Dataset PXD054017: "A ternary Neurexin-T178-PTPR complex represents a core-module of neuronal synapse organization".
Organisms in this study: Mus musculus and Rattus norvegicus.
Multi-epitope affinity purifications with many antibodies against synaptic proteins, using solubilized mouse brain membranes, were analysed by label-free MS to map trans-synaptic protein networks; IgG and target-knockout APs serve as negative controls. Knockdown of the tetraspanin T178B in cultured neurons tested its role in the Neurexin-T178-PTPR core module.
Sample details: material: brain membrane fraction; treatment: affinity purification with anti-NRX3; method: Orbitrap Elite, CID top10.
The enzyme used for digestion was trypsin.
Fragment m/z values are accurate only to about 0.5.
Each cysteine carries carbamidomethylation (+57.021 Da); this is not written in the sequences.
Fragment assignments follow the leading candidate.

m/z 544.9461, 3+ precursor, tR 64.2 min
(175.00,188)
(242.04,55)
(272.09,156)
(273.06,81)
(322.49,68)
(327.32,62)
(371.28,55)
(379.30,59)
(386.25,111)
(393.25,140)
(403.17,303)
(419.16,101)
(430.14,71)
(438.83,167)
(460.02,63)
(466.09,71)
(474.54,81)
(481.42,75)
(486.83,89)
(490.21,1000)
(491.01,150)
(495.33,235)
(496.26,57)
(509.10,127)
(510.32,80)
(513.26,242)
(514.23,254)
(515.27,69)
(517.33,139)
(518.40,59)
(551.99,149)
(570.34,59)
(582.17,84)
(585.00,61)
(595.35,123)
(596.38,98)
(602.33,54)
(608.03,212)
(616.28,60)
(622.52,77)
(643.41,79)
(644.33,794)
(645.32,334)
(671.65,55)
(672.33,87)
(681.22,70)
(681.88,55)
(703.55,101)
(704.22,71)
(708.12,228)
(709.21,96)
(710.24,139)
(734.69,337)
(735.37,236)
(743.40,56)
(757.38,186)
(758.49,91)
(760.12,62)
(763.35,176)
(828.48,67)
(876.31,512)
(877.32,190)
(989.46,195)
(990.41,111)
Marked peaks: 175.00 is y1 +R; 272.09 is y2 +P; 403.17 is y3 +M; 644.33 is y5 +IQ; 757.38 is y6 +I; 379.30 is y6^2; 608.03 is y10^2; 643.41 is y11^2 +A; 708.12 is y12^2 +E; 743.40 is y13^2 +A; 419.16 is b4; 763.35 is b7 +PSC; 876.31 is b8 +L; 438.83 is b8^2; 989.46 is b9 +I; 495.33 is b9^2; 551.99 is b10^2 +I; 681.22 is b12^2 +QM; 513.26 is y4-H2O; 514.23 is y4-NH3; 672.33 is b12-H2O^2; 515.27 is y4-NH3 isotope; 645.32 is y5 isotope; 758.49 is y6 isotope; 877.32 is b8 isotope; 990.41 is b9 isotope
Putative IDs:
  FAEAPSCLIIQMPR [confident]
Mods: only the fixed ones; Formula: C72H117N19O20S2; Theoretical neutral mass: 1631.8164 Da; Mass error: +0.1 ppm; Bond coverage: 11 of 13; Observed mass: 1631.816 Da; Residues the ladder does not order: P5-C7